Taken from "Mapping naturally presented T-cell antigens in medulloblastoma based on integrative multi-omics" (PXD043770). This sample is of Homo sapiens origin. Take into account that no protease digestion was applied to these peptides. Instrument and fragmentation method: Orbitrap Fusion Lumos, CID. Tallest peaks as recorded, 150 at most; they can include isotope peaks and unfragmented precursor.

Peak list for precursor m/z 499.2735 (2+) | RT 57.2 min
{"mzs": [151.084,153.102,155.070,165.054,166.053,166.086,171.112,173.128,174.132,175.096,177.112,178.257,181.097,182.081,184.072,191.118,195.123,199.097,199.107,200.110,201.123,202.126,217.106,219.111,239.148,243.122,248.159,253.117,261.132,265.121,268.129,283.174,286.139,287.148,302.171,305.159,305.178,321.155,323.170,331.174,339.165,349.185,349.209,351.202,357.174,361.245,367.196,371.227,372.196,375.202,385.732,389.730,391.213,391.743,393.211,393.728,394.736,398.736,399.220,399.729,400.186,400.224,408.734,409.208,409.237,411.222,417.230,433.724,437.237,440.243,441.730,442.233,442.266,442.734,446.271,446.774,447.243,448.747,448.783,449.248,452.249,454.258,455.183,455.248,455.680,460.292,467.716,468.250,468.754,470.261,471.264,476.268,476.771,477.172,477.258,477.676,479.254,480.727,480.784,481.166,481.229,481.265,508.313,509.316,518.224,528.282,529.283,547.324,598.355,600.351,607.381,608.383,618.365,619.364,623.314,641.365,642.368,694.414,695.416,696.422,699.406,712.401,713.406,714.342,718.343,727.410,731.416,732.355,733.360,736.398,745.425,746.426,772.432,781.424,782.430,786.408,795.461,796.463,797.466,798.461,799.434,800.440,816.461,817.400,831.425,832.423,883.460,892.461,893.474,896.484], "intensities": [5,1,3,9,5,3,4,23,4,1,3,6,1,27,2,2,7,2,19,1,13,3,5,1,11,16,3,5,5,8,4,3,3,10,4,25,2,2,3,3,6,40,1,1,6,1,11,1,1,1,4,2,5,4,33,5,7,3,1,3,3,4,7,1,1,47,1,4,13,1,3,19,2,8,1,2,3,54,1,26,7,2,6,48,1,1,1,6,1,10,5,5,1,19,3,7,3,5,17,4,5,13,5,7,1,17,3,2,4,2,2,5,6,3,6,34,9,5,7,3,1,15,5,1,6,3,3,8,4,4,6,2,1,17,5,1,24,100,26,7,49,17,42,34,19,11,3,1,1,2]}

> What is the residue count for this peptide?
A total of 9 residues.

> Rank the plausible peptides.
TPSALKFAY
Reliability: 99%

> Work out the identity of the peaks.
171.112 (a(2)+); 181.097 (b(2)-H2O+); 182.081 (y(1)+); 199.107 (b(2)+); 200.110 (b(2)+ 13C); 253.117 (y(2)+); 268.129 (b(3)-H2O+); 286.139 (b(3)+); 339.165 (b(4)-H2O+); 357.174 (b(4)+); 391.213 (y(7)-H2O++); 399.729 (b(8)-H2O++); 400.186 (y(3)+); 400.224 (y(7)++); 408.734 (b(8)++); 409.237 (b(8)++ 13C); 442.266 (a(5)+); 448.747 (y(8)++); 449.248 (y(8)++ 13C); 452.249 (b(5)-H2O+); 460.292 (int ALKF); 470.261 (b(5)+); 471.264 (b(5)+ 13C); 528.282 (y(4)+); 529.283 (y(4)+ 13C); 598.355 (b(6)+); 641.365 (y(5)+); 642.368 (y(5)+ 13C); 712.401 (y(6)+); 713.406 (y(6)+ 13C); 727.410 (b(7)-H2O+); 745.425 (b(7)+); 746.426 (b(7)+ 13C); 781.424 (y(7)-H2O+); 782.430 (y(7)-H2O+ 13C); 799.434 (y(7)+); 800.440 (y(7)+ 13C); 816.461 (b(8)+); 896.484 (y(8)+)
Probable second peptide in the scan: SITSVFITK, 2+, precursor 498.29. Ions: 201.123 (b(2)+); 248.159 (y(2)+); 302.171 (b(3)+); 361.245 (y(3)+); 508.313 (y(4)+); 607.381 (y(5)+); 694.414 (y(6)+); 795.461 (y(7)+)